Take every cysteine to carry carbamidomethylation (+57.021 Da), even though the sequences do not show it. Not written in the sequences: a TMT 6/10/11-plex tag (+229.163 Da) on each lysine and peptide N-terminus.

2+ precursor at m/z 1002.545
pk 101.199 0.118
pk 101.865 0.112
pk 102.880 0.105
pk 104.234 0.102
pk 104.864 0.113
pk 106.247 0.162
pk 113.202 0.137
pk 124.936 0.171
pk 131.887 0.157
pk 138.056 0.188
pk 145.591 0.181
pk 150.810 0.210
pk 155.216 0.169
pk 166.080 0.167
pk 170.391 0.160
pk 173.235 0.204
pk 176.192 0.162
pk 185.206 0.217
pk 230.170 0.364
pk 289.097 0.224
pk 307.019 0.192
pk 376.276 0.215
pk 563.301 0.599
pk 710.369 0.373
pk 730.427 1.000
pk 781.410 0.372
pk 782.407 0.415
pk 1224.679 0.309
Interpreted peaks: 376.276 -> y1 +K | 730.427 -> y4 +PEQ | 563.301 -> b3 +AFD | 710.369 -> b4 +F | 781.410 -> b5 +A | 230.170 -> cleaved tag
Sequence: AFDFAPPEAVPEQK, probability 90%
Calculated mass: 2003.0770 Da
Intensity explained: 42%
Backbone bonds with an ion: 5 of 13
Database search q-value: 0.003
Protein: Phosphoglucomutase 2 (PGM2, A0ABI7YVM4)
Residues: 269-282
Organism: Felis catus
Residues the ladder does not order: A1-D3, P6-V10, P11-Q13

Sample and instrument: The sample derives from Felis catus. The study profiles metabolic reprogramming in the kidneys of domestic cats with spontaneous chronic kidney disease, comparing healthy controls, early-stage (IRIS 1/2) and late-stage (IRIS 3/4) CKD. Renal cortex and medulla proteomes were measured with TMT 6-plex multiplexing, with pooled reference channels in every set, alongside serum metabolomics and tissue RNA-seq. Recorded for this sample: material: kidney cortex. Digestion: trypsin. Tandem mass spectra were obtained on Orbitrap Fusion Lumos.